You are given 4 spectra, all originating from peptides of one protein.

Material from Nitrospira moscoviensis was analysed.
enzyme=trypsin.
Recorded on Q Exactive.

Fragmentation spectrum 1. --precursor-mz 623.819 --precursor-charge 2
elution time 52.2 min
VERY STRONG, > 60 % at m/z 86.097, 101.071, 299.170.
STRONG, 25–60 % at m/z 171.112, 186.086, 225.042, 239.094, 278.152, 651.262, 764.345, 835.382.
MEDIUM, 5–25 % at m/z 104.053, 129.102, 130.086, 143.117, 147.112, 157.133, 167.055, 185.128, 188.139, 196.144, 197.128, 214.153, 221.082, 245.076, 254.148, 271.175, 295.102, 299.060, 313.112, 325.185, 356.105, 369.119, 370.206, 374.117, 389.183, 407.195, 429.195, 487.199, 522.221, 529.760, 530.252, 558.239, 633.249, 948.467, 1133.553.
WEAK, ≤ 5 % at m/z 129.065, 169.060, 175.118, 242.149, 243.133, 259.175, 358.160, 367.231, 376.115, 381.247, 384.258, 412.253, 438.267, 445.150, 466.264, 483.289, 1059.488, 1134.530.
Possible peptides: {"LGQIAIEDEMK": "99%"}
Marked peaks: 147.112 [y1] | 278.152 [y2] | 407.195 [y3] | 522.221 [y4] | 651.262 [y5] | 764.345 [y6] | 835.382 [y7] | 948.467 [y8] | 1133.553 [y10] | 171.112 [b2] | 299.170 [b3] | 412.253 [b4] | 483.289 [b5] | 129.102 [y1-H2O] | 130.086 [y1-NH3] | 389.183 [y3-H2O] | 633.249 [y5-H2O] | 1059.488 [y9-NH3] | 529.760 [y9-H2O^2] | 530.252 [y9-NH3^2] | 466.264 [b5-NH3] | 143.117 [a2] | 271.175 [a3] | 384.258 [a4] | 157.133 [int. IA-CO] | 185.128 [int. IA] | 186.086 [int. GQ] | 214.153 [int. QI-CO] | 242.149 [int. QI] | 243.133 [int. IE] | 245.076 [int. ED] | 356.105 [int. EDE-H2O] | 358.160 [int. IED] | 370.206 [int. GQIA] | 374.117 [int. EDE] | 376.115 [int. DEM] | 429.195 [int. AIED] | 487.199 [int. IEDE] | 86.097 [immonium L/I] | 101.071 [immonium Q] | 104.053 [immonium M]

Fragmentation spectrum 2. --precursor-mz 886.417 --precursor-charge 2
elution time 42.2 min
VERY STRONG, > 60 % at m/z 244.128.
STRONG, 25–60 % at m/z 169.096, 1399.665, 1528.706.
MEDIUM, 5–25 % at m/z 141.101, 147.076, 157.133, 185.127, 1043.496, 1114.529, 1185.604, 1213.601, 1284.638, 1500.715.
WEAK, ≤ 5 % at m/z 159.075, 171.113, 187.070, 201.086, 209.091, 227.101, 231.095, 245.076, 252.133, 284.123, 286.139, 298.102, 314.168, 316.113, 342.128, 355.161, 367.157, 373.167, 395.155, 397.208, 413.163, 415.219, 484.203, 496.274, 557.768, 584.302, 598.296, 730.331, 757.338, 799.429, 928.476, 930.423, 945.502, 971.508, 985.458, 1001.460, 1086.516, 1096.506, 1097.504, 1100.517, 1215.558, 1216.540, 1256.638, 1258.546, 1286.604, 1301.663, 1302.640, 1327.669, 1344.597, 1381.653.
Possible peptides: {"LAETVEREDAVADEPAG": "99%"}
Marked peaks: 147.076 [y2] | 244.128 [y3] | 373.167 [y4] | 1258.546 [y12] | 185.127 [b2] | 314.168 [b3] | 415.219 [b4] | 799.429 [b7] | 928.476 [b8] | 1043.496 [b9] | 1114.529 [b10] | 557.768 [b10^2] | 1213.601 [b11] | 1284.638 [b12] | 1399.665 [b13] | 1528.706 [b14] | 355.161 [y4-H2O] | 397.208 [b4-H2O] | 496.274 [b5-H2O] | 1097.504 [b10-NH3] | 598.296 [b11-H2O^2] | 1381.653 [b13-H2O] | 157.133 [a2] | 1185.604 [a11] | 1256.638 [a12] | 1500.715 [a14] | 141.101 [int. PA-CO] | 159.075 [int. DA-CO] | 169.096 [int. PA] | 171.113 [int. AV] | 187.070 [int. DA] | 201.086 [int. AE] | 209.091 [int. EP-H2O] | 227.101 [int. EP] | 231.095 [int. ET] | 245.076 [int. ED] | 286.139 [int. DAV] | 298.102 [int. EDA-H2O] | 316.113 [int. EDA] | 342.128 [int. DEP] | 413.163 [int. ADEP]

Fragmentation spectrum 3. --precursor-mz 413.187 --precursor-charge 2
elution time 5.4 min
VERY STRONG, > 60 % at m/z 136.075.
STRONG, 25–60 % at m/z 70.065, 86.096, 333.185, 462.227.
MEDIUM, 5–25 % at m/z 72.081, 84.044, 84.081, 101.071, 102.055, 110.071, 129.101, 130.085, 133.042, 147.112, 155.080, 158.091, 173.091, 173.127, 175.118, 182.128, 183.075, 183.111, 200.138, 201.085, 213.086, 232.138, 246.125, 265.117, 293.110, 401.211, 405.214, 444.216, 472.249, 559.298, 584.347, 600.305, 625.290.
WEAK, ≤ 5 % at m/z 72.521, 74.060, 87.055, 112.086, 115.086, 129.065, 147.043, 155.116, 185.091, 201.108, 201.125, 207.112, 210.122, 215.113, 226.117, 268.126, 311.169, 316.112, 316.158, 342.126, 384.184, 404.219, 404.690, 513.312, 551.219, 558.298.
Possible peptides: {"EAYETGR": "99%"}
Marked peaks: 175.118 [y1] | 232.138 [y2] | 333.185 [y3] | 462.227 [y4] | 625.290 [y5] | 201.085 [b2] | 158.091 [y1-NH3] | 215.113 [y2-NH3] | 316.158 [y3-NH3] | 444.216 [y4-H2O] | 183.075 [b2-H2O] | 102.055 [a1] | 173.091 [a2] | 265.117 [int. YE-CO] | 293.110 [int. YE] | 74.060 [immonium T] | 84.044 [immonium E-H2O] | 112.086 [immonium R-NH3] | 136.075 [immonium Y]

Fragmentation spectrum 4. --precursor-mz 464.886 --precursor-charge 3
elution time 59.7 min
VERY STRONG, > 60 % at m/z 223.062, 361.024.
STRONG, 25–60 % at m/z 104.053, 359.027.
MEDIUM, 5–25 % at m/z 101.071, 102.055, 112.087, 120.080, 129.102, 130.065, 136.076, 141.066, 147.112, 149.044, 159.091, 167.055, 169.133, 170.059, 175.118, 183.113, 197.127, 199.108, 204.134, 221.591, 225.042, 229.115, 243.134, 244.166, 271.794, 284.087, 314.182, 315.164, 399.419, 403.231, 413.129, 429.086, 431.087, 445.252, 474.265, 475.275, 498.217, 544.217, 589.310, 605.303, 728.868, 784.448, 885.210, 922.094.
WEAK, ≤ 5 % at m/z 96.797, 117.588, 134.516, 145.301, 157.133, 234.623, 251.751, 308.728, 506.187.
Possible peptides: {"EGDEIMLMAAQGK": "99%"}
Marked peaks: 147.112 [y1] | 204.134 [y2] | 403.231 [y4] | 474.265 [y5] | 605.303 [y6] | 544.217 [b5] | 129.102 [y1-H2O] | 314.182 [y3-H2O] | 315.164 [y3-NH3] | 284.087 [b3-H2O] | 413.129 [b4-H2O] | 102.055 [a1] | 101.071 [immonium Q] | 104.053 [immonium M]

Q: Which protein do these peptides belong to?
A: DNA gyrase subunit A (gyrA, A0A0K2G694).

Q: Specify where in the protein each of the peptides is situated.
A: LGQIAIEDEMK (7-17), EAYETGR (230-236), EGDEIMLMAAQGK (759-771), LAETVEREDAVADEPAG (808-824).

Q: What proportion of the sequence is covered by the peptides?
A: 48 of the 824 residues, or 6%.